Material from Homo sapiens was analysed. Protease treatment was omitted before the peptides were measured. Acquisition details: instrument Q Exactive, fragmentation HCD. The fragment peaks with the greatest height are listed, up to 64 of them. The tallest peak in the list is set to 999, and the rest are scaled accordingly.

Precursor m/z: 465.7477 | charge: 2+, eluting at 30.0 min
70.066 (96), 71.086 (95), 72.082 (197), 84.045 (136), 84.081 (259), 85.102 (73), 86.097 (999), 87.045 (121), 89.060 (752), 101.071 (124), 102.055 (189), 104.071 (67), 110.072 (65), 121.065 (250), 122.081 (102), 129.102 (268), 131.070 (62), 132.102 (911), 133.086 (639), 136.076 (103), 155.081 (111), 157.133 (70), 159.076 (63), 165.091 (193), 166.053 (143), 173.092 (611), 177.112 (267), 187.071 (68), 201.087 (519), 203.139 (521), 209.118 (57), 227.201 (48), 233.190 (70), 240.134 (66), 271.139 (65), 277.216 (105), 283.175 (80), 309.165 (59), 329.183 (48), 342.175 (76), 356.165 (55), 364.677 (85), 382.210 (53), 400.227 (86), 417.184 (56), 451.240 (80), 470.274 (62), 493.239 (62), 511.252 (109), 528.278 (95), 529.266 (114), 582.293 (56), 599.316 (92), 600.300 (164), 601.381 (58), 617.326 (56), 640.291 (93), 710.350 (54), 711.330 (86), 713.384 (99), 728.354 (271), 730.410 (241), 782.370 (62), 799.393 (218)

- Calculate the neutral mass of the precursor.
  With 1.00728 as the proton mass, (m/z − 1.00728) × 2 = 929.481 Da.

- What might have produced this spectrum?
  AEEKAAQAL, 0.85; else TANLEAQAL, 0.10

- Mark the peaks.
  84.045 imm(E-H2O), 84.081 imm(K-NH3), 86.097 imm(L/I), 101.071 imm(Q), 102.055 imm(E), 132.102 y1, 173.092 a2, 201.087 b2, 203.139 y2, 271.139 internal AAQ, 329.183 internal EKA, 342.175 internal AAQA, 356.165 b7-NH3(2+), 511.252 b5-H2O, 529.266 b5, 582.293 b6-H2O, 600.300 b6, 710.350 b7-H2O, 711.330 b7-NH3, 713.384 y7-NH3, 728.354 b7, 730.410 y7, 782.370 b8-NH3, 799.393 b8

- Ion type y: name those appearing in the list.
  y1, y2 and y7.